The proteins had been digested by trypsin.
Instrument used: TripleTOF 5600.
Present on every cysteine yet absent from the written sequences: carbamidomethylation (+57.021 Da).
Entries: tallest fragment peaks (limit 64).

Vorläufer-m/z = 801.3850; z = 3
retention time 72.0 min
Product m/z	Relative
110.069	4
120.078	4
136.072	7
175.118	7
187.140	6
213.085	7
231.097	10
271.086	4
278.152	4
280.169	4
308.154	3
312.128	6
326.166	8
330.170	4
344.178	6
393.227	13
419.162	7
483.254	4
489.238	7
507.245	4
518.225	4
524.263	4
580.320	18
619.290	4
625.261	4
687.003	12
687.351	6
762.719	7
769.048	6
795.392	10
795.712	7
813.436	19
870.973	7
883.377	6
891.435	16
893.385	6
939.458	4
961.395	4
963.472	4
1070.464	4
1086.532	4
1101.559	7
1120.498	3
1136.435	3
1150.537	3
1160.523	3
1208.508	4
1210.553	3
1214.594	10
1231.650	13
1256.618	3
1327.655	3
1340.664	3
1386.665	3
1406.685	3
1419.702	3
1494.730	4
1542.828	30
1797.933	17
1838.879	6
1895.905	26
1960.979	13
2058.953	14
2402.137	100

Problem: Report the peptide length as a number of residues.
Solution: Residue count: 21.

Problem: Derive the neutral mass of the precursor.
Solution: 2401.133 Da, the result of (m/z minus 1.00728) times 3.

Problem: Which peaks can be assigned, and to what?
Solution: 175.118 is y1; 393.227 is y3; 891.435 is y8; 524.263 is y9^2; 1231.650 is y11; 1542.828 is y14; 1838.879 is y16; 1895.905 is y17; 2058.953 is y18; 1086.532 is y19^2; 231.097 is b2; 344.178 is b3; 507.245 is b4; 1101.559 is y10-17; 813.436 is y15-98^2; 1797.933 is y17-98; 939.458 is y17-18^2; 1960.979 is y18-98; 213.085 is b2-18; 326.166 is b3-18; 489.238 is b4-18; 795.392 is precursor-18^3; 795.712 is precursor-17^3; 2402.137 is precursor; 120.078 is imm(F)

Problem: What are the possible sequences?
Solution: ETLYGDT(+79.97)PTIIARPNATDAFR
Chance of being right: 95%

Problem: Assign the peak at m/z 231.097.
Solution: The annotation at m/z 231.097 is b2, which stands for the first 2 residues (ET), charge 1+.